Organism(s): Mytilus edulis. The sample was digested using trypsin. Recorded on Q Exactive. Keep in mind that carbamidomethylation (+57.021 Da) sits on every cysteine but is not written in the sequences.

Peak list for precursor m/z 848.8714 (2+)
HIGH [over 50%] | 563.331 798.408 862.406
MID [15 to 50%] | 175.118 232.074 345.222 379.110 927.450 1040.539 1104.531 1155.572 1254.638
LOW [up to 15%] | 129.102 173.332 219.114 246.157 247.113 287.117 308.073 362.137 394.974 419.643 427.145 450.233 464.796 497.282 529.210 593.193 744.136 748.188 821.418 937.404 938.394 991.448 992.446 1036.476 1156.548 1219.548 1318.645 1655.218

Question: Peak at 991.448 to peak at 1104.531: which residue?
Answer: Difference 113.083, in line with leucine or isoleucine (L/I) (residue mass 113.084).

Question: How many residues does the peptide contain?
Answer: 15 amino acid residues.

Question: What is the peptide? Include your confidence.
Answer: ACM[Oxidation]VDLEPGTM[Oxidation]DAVR
Confidence: 0.99
Other candidates: nothing close

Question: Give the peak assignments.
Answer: 798.408 -> y8-64, 862.406 -> y8, 927.450 -> y9-64, 175.118 -> y1, 1104.531 -> y10, 232.074 -> b2, 379.110 -> b3, 345.222 -> y3, 1040.539 -> y10-64, 1219.548 -> y11, 992.446 -> y9 M+1, 991.448 -> y9, 362.137 -> internal M[Oxidation]VD

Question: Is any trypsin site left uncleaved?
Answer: No.